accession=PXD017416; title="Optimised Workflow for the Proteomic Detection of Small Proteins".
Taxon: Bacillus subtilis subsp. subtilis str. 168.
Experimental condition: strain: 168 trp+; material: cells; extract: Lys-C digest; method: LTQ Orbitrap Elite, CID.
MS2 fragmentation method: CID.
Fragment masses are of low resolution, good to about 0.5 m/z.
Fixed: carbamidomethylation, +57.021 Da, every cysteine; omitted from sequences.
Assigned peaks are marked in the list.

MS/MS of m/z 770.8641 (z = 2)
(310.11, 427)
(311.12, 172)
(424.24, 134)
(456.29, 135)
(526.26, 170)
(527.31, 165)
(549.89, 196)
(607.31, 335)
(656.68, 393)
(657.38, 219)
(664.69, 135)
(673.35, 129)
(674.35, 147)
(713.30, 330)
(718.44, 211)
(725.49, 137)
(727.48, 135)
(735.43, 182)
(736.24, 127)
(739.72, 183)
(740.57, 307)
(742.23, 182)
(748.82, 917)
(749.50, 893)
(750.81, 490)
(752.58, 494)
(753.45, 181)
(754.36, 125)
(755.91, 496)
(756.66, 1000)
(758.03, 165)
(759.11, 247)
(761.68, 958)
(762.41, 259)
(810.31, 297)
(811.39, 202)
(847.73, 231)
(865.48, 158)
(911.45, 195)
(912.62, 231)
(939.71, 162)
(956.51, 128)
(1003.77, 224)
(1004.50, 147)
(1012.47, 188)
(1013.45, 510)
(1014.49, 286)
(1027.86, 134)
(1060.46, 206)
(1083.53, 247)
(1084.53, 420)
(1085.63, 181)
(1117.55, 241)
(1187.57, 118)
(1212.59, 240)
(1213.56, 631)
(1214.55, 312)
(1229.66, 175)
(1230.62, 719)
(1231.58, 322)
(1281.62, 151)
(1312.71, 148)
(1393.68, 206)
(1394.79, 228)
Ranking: not identified